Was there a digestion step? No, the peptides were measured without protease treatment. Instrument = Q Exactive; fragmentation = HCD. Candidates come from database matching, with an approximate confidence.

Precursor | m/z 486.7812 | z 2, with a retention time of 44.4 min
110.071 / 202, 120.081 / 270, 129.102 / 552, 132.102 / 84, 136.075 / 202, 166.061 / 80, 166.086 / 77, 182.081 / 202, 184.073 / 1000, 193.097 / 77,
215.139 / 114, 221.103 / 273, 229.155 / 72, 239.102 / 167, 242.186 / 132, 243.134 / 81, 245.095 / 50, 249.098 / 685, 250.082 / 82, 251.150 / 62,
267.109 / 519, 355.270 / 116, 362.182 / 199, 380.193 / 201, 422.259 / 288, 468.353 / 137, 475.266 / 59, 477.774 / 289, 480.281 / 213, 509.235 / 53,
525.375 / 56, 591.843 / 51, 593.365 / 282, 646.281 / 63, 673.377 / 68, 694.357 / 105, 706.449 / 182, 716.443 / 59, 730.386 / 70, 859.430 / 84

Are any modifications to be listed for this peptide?
No, nothing to report.

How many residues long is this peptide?
The peptide is 8 residues long.

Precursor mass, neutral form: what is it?
971.548 Da; that is (m/z − 1.00728) times 2.

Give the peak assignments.
182.081 [y1] | 239.102 [y2] | 480.281 [y4] | 593.365 [y5] | 706.449 [y6] | 422.259 [y7^2] | 267.109 [b2] | 380.193 [b3] | 249.098 [b2-18] | 362.182 [b3-18] | 475.266 [b4-18] | 716.443 [b6-18] | 477.774 [p-18^2] | 242.186 [internal-LK] | 251.150 [internal-HI] | 355.270 [internal-ILK] | 468.353 [internal-ILKI] | 110.071 [imm. H] | 136.075 [imm. Y]

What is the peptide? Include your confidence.
EHILKIGY - 0.99

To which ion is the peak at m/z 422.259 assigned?
The identity of the m/z 422.259 peak is y7^2: the last 7 residues (HILKIGY), charge 2+.

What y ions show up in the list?
y1, y2, y4, y5, y6 and y7.

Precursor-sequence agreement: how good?
Taking 486.7793 as the calculated m/z, the error equals +3.9 ppm.

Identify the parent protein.
Cytosolic 5'-nucleotidase 3A (NT5C3A, Q9H0P0), residues 292 to 299.